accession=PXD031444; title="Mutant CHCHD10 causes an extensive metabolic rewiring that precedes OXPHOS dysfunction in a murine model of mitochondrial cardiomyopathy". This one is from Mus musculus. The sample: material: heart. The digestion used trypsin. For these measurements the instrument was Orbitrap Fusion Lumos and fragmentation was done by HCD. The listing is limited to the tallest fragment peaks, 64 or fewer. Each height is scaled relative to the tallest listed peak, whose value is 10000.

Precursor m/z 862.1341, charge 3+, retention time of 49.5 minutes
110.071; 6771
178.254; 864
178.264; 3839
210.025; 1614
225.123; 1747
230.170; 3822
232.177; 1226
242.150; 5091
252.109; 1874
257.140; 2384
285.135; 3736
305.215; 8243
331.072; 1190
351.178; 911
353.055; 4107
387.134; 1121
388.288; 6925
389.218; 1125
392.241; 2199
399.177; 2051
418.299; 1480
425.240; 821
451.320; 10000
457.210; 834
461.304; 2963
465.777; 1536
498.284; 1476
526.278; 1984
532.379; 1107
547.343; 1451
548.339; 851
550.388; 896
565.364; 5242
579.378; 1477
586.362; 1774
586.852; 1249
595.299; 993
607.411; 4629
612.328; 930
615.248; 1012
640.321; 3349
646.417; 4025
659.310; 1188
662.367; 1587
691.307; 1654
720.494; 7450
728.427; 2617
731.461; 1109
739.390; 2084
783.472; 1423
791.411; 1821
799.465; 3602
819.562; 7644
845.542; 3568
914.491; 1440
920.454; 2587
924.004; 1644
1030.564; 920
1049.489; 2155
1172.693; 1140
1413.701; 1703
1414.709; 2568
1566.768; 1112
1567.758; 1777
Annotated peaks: 451.32: y1 +K(tmtpro), 565.36: y2 +N, 728.43: y3 +Y, 799.47: y4 +A, 914.49: y5 +D, 1413.70: y9, 242.15: b2 +LQ, 389.22: b3 +F, 526.28: b4 +H, 640.32: b5 +N, 739.39: b6 +V, 548.34: y2-NH3, 225.12: b2-NH3, 498.28: a4, 612.33: a5, 351.18: internal-HNV, 387.13: internal-PEC(cam), 399.18: internal-FHN, 615.25: internal-PEC(cam)LD, 646.42: internal-NVK(tmtpro), 110.07: Imm-H, 305.22: intact tag, 1414.71: y9 isotope
ID: LQFHNVK(tmtpro)PEC(cam)LDAYNK(tmtpro)
Match probability: 99%
Molecular formula: C104[13C]14H184N26[15N]4O32S; Share of listed intensity explained: 43%; Backbone bonds with an ion: 11 of 15; Measured neutral mass: 2583.380 Da; Order not fixed by the main ion series: L1-Q2, P8-L11